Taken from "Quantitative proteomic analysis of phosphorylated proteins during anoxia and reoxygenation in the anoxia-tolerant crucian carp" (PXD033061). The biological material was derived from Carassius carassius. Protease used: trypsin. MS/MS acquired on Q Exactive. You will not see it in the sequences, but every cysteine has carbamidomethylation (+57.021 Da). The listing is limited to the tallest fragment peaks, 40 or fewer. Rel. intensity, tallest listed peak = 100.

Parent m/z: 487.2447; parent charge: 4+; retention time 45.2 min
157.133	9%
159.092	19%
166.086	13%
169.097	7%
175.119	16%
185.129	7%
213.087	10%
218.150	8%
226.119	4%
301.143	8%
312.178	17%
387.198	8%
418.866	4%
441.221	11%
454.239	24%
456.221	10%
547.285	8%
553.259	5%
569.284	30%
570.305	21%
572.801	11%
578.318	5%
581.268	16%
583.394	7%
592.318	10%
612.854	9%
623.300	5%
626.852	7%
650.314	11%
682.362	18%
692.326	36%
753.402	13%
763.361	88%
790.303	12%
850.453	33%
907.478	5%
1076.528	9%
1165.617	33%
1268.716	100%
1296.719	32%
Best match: NSVKPDPDWGPALQEHR, confident
PTMs: none; Precursor mass error: +2.8 ppm; Residues whose order the peaks leave open: N1-D8
Marked peaks:
* 175.12 = y(1)+
* 312.18 = y(2)+
* 441.22 = y(3)+
* 569.28 = y(4)+
* 682.36 = y(5)+
* 753.40 = y(6)+
* 850.45 = y(7)+
* 907.48 = y(8)+
* 454.24 = y(8)++
* 547.29 = y(9)++
* 1076.53 = y(9)-NH3+
* 226.12 = internal GPA
* 159.09 = imm W